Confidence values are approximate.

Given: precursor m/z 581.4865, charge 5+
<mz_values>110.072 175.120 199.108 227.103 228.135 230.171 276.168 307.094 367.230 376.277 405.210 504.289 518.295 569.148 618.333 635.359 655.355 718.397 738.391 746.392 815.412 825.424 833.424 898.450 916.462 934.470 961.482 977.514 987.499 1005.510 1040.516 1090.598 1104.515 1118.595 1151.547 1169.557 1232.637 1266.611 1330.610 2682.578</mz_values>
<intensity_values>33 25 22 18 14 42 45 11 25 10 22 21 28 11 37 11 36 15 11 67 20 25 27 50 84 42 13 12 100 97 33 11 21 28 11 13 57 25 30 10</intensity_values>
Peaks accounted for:
y1: 175.120
y2: 276.168
y3: 405.210
y4: 518.295
y5: 655.355
y9: 1104.515
y11: 1330.610
b1: 367.230
b2: 504.289
b3: 618.333
b4: 746.392
b5: 833.424
b6: 934.470
b7: 1005.510
b8: 1118.595
b9: 1232.637
y6-CH4SO: 738.391
y7-CH4SO: 825.424
y9-CH4SO: 1040.516
y10-CH4SO: 1169.557
y11-CH4SO: 1266.611
b5-H2O: 815.412
b6-H2O: 916.462
b7-H2O: 987.499
a4: 718.397
a7: 977.514
a8: 1090.598
int PE-CO: 199.108
int PE: 227.103
int IN: 228.135
H immonium: 110.072
cleaved tag: 230.171
Ranked matches: {"[TMT6plex]-HHNQSTAINLNNPESQSM[Oxidation]HLETR": 0.99}
Mods: a TMT 6/10/11-plex tag on the N-terminus and oxidation on M18; Chemical formula: C116[13C]4H192N39[15N]O42S; Monoisotopic mass: 2902.3943 Da; Precursor mass error: +0.6 ppm; Share of listed intensity explained: 89%; Backbone bonds with an ion: 16 of 22; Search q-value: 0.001; Source protein: Eukaryotic translation initiation factor 3 subunit A (EIF3A, Q14152); Position in protein: 211-233; Taxon: Homo sapiens

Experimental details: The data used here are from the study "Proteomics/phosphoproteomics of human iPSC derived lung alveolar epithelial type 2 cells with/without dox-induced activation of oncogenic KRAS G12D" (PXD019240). Origin (species): Homo sapiens. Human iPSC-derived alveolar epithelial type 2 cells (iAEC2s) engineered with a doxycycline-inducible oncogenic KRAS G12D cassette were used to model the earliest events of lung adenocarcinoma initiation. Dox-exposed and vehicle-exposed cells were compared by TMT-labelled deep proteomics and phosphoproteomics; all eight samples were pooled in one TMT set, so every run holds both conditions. Sample conditions: strain: iPSC line with NKX2-1 GFP and SFTPC tdTomato reporters; material: iPSC-derived alveolar epithelial type 2 cells; genotype: doxycycline-inducible KRAS G12D in AAVS1; extract: whole proteome; tmt mix: doxycycline vs vehicle. The peptides result from digestion with trypsin. Source instrument: Q Exactive HF-X. Where isotope peaks gave a fragment's charge, it was converted to its singly charged m/z.